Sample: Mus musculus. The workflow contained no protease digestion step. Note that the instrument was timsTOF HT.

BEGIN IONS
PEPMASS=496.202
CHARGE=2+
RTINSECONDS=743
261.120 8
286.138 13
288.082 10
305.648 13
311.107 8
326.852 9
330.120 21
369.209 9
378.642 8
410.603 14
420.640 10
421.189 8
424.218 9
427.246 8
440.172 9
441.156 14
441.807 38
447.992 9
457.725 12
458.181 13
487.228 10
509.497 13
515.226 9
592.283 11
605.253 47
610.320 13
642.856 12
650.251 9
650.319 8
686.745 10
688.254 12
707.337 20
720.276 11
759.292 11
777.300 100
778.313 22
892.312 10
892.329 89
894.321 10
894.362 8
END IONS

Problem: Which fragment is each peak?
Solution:
330.120,y3 +CHA
458.181,y4 +Q
605.253,y5 +F
720.276,y6 +D
777.300,y7 +G
892.329,y8 +D
440.172,y4-H2O
441.156,y4-NH3
759.292,y7-H2O
288.082,int DGD

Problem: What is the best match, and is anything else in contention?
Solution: VDGDFQCHA, firm, 99%

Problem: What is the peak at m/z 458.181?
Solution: The peak at m/z 458.181 is y4: the last 4 residues (QCHA), charge 1+.

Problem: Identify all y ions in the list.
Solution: y3, y4, y5, y6, y7 and y8.

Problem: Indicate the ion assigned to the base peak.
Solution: m/z 777.300, ion y7, the last 7 residues (GDFQCHA), charge 1+.

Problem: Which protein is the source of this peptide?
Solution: Insulin-like growth factor-binding protein 5 (Igfbp5, Q07079), residues 256 to 264.